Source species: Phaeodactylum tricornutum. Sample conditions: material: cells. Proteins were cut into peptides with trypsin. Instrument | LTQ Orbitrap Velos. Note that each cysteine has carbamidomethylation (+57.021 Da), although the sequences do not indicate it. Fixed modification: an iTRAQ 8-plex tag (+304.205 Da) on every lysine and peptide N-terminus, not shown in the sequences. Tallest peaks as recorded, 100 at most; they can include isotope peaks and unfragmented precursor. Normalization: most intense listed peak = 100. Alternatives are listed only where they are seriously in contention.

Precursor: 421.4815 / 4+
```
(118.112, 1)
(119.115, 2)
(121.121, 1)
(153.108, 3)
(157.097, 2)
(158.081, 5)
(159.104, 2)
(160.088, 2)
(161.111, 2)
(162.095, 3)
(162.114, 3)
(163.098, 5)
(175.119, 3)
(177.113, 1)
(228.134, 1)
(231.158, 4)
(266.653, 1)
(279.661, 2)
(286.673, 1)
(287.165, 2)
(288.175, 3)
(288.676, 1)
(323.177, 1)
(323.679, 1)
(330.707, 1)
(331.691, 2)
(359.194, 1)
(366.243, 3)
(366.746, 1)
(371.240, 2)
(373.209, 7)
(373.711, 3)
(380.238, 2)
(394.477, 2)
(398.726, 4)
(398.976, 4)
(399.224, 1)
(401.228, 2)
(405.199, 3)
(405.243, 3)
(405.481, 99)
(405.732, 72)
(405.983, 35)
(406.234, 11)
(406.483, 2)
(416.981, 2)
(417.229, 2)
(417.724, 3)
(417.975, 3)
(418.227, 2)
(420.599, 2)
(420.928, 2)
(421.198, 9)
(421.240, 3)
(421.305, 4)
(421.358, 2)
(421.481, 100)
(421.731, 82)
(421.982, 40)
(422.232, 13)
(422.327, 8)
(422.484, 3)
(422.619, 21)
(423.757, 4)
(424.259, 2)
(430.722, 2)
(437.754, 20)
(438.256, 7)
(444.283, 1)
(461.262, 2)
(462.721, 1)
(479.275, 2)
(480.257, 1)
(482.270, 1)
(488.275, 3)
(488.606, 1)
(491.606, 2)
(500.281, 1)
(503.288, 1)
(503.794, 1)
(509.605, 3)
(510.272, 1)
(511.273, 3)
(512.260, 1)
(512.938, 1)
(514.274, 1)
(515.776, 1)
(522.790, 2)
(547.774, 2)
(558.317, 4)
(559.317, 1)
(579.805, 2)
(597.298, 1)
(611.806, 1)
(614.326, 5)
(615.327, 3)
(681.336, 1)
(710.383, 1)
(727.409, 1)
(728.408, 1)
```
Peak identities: y1 (175.119), y4++ (288.175), y5++ (331.691), y7++ (462.721), y8++ (512.260), y9++ (547.774), y10++ (611.806), b1++ (231.158), b3++ (330.707), b4++ (380.238), b5++ (437.754), b6++ (511.273), y3-NH3 (461.262), y4-NH3 (558.317), y4-NH3++ (279.661), y5-NH3++ (323.177), y7-CH4SO++ (430.722), y8-CH4SO++ (480.257), y9-CH4SO++ (515.776), y10-CH4SO++ (579.805), b2-NH3++ (286.673), b4-H2O++ (371.240), precursor-CH4SO++++ (405.481), precursor-H2O++++ (416.981), precursor-NH3++++ (417.229), precursor++++ (421.481), reporter ion (118.112), reporter ion (119.115), reporter ion (121.121), y4++ iso1 (288.676), precursor-CH4SO++++ iso1 (405.732), precursor-CH4SO++++ iso2 (405.983), precursor-CH4SO++++ iso3 (406.234), precursor++++ iso1 (421.731), precursor++++ iso2 (421.982), precursor++++ iso3 (422.232), b5++ iso1 (438.256), y4-NH3 iso1 (559.317)
Suggested sequence: RQAVDM[+15.9949]SPFRR (99%)
Molecular formula: C64[13C]7H119N24[15N]O20S; Monoisotopic mass: 1681.8989 Da; Mass error: -1.2 ppm; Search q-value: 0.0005; Protein: Small ribosomal subunit protein uS7 domain-containing protein (PHATRDRAFT_29097, B7G544); Protein positions: 157-167; Taxon: Phaeodactylum tricornutum; Precursor neutral mass: 1681.897 Da